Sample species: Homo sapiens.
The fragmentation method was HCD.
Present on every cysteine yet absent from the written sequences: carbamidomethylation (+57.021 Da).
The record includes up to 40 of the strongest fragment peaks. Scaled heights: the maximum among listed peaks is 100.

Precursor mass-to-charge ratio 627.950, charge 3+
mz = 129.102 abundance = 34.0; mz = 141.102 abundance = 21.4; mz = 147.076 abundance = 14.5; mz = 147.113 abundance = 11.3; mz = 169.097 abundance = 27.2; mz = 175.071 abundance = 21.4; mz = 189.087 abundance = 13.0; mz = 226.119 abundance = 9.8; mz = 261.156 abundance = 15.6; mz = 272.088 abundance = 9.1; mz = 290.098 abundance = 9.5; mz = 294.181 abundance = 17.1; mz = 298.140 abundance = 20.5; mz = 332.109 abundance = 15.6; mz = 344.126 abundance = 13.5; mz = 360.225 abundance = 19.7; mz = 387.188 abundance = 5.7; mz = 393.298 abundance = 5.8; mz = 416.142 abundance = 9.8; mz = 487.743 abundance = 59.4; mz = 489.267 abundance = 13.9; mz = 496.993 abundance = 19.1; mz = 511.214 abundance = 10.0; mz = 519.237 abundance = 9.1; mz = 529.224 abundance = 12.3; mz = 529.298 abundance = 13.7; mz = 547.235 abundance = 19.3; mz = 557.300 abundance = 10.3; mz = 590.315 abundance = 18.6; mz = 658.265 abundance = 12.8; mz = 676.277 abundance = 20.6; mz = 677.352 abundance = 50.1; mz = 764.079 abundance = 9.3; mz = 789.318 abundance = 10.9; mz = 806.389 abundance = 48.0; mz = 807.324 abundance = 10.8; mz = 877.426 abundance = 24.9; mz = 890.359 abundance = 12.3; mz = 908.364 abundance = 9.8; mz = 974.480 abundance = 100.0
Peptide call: SSDSGIEMTPAESTEVNK (0.99)
Molecular formula: C75H124N20O34S | Monoisotopic mass: 1880.8310 Da | Intensity explained: 82% | Bonds covered: 14 of 17 | Protein match: Reticulon-1 (RTN1, Q16799) | Taxon: Homo sapiens | Order not shown by the fragments: S4-I6
Assignments: y1-H2O = 129.102 | PA-CO internal = 141.102 | a2 = 147.076 | y1 = 147.113 | PA internal = 169.097 | b2 = 175.071 | ST internal = 189.087 | y2 = 261.156 | b3-H2O = 272.088 | b3 = 290.098 | PAE internal = 298.140 | y3 = 360.225 | SGIE internal = 387.188 | b5-H2O = 416.142 | y9^2 = 487.743 | y4 = 489.267 | b6-H2O = 529.224 | b6 = 547.235 | y5 = 590.315 | b7-H2O = 658.265 | b7 = 676.277 | y6 = 677.352 | y7 = 806.389 | b8 = 807.324 | y8 = 877.426 | b9-H2O = 890.359 | b9 = 908.364 | y9 = 974.480